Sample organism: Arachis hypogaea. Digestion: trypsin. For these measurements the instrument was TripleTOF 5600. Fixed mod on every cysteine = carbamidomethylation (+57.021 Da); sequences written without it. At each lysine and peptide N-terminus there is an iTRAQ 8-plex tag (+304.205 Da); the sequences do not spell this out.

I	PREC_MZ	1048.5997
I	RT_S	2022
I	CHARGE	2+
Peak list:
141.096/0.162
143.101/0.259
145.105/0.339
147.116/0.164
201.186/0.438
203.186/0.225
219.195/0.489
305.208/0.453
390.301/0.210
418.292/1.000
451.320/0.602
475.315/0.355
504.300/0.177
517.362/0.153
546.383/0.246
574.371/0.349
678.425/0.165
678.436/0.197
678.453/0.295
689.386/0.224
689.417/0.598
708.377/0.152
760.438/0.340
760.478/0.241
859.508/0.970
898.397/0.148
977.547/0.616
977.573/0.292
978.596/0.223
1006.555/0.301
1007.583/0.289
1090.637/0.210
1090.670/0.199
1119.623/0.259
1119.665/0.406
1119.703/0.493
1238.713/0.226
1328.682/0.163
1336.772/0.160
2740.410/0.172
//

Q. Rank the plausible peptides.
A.
- IGVDAVFLPSDVQK: 99%

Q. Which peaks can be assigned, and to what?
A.
  305.208 whole tag
  390.301 a1
  418.292 b1
  451.320 y1
  475.315 b2
  546.383 a3
  678.453 y3
  689.417 b4
  760.438 b5
  859.508 b6
  977.547 y6
  1090.637 y7
  1119.665 b8
  1336.772 y9

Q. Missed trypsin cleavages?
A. Missed sites: 0.

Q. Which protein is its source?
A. Transmembrane protein (Ahy_A03g012960, A0A445DUJ3), residues 210 to 223; the same sequence is also encoded elsewhere (other genes: 1).